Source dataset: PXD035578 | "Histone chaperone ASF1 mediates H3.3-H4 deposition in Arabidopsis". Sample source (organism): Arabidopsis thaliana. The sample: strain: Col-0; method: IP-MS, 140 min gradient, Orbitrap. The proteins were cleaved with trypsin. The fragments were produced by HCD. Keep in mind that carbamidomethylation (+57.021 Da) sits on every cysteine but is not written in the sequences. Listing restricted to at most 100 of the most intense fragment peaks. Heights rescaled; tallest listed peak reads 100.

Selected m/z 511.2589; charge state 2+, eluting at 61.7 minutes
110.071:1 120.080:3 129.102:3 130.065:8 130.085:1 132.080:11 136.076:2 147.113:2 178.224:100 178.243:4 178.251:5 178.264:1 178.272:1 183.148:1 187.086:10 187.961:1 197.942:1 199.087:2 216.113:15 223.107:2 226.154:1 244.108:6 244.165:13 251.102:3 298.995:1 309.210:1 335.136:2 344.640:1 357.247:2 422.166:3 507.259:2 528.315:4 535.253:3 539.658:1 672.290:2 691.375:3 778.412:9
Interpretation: GWSYGNLPK
How sure: 0.99
Mods: none | Formula: C48H68N12O13 | Calculated monoisotopic mass: 1020.5029 Da | Precursor mass error: +0.4 ppm | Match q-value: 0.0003 | Neutral mass: 1020.503 Da
Fragment matches: {"129.102": "y(1)-H2O", "130.085": "y(1)-NH3", "136.076": "immonium Y", "147.113": "y(1)", "216.113": "a(2)", "226.154": "y(2)-H2O", "244.108": "b(2)", "244.165": "y(2)", "335.136": "int. YGN", "357.247": "y(3)", "422.166": "int. SYGN", "528.315": "y(5)", "691.375": "y(6)", "778.412": "y(7)"}